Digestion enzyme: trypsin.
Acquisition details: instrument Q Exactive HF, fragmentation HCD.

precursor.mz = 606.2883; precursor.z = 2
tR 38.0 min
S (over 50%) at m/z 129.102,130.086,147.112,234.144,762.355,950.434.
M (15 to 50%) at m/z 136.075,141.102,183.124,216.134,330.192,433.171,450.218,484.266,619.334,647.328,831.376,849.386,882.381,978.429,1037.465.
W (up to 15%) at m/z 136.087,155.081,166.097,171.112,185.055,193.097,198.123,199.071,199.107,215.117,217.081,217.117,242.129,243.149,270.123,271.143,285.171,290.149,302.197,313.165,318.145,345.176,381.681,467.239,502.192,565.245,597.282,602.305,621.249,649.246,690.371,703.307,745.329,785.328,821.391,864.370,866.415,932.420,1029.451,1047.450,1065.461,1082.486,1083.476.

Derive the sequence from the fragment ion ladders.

The precursor is at m/z 606.2883, its charge is 2+, and its neutral mass is 1210.562 Da.

y ions, from the C-terminus, starting at water plus a proton (19.018):
y1 147.112: +128.094 = K
y2 234.144: +87.032 = S
y4 450.218: +216.074 = perhaps D + T, or E + S (order unknown)
y5 565.245: +115.027 = D
y7 785.328: +220.083 = perhaps G + Y (order unknown)
y8 882.381: +97.053 = P
y9 1029.451: +147.070 = F
Whole peptide (MH+) minus the last y ion: 182.12 = R with the terminal +26.02

Starting from a proton (1.007), the b series reads from the N-terminus:
b1 183.124: +182.117 = R with the terminal +26.02
b2 330.192: +147.068 = F
b4 484.266: +154.074 = perhaps G + P (order unknown)
b5 647.328: +163.062 = Y
b6 762.355: +115.027 = D
b7 849.386: +87.031 = S
b8 978.429: +129.043 = E
b9 1065.461: +87.032 = S
From the last b ion to the whole peptide (MH+, less water): 128.10 = K

From b 484.266, y 785.328 and the neutral mass: 57.02 = G

The assignment is [Delta:H(2)C(2)]-RFPGYDSESK, and calculation gives its mass as 1210.562 Da.

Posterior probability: 90%
Fragment ions:
- 129.102: y1-H2O
- 130.086: y1-NH3
- 136.075: imm. Y
- 147.112: y1
- 155.081: internal PG
- 183.124: b1
- 199.071: internal SE-H2O
- 216.134: y2-H2O
- 217.081: internal SE
- 217.117: y2-NH3
- 234.144: y2
- 302.197: a2
- 313.165: b2-NH3
- 318.145: internal PGY
- 330.192: b2
- 345.176: y3-H2O
- 381.681: b6(2+)
- 433.171: internal PGYD
- 450.218: y4
- 467.239: b4-NH3
- 484.266: b4
- 565.245: y5
- 597.282: prec-H2O(2+)
- 619.334: a5
- 647.328: b5
- 649.246: internal PGYDSE
- 745.329: b6-NH3
- 762.355: b6
- 785.328: y7
- 821.391: a7
- 831.376: b7-H2O
- 849.386: b7
- 864.370: y8-H2O
- 882.381: y8
- 950.434: a8
- 978.429: b8
- 1029.451: y9
- 1037.465: a9
- 1047.450: b9-H2O
- 1065.461: b9